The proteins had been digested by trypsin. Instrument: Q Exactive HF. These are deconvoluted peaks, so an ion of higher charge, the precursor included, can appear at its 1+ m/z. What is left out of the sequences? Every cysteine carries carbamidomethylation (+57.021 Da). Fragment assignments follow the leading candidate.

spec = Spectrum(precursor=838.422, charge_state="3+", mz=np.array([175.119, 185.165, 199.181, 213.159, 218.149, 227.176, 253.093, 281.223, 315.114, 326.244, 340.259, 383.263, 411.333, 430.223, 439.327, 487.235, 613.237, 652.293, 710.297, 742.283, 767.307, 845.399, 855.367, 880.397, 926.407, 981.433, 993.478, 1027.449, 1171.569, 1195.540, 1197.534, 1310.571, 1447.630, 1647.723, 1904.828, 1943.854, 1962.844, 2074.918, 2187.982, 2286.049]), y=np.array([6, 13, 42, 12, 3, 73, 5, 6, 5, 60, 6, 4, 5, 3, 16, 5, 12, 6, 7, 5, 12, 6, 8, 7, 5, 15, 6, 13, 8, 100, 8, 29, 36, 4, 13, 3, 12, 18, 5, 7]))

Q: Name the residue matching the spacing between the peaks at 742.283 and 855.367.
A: gap=113.084; residue=leucine or isoleucine (L/I); residue mass=113.084

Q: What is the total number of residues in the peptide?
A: 22 residues.

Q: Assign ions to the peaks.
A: {"175.119": "y1 +R", "613.237": "y4 +YCD", "742.283": "y5 +E", "855.367": "y6 +L", "926.407": "y7 +A", "1027.449": "y8 +T", "1195.540": "y10 +PA", "1310.571": "y11 +D", "1447.630": "y12 +H", "1904.828": "y16", "981.433": "y17 2+ +G", "2074.918": "y18 +I", "227.176": "b2 +LL", "326.244": "b3 +V", "439.327": "b4 +I", "1943.854": "y17-H2O", "199.181": "a2", "411.333": "a4", "185.165": "internal-LV-CO", "213.159": "internal-LV", "253.093": "internal-HD", "315.114": "internal-GPC", "383.263": "internal-VIIG", "710.297": "internal-PCSIHD"}

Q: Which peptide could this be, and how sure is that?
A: LLVIIGPCSIHDPATALEYCDR (99%)

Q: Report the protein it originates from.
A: 3-deoxy-7-phosphoheptulonate synthase (BJF96_g9686, A0AA45AHT3), residues 145 to 166; the same sequence is also encoded elsewhere (other genes: 1).

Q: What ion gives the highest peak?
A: Identity of m/z 1195.540: y10 - the last 10 residues (PATALEYCDR), charge 1+.

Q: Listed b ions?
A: b2, b3 and b4.

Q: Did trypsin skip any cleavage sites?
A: No site was missed.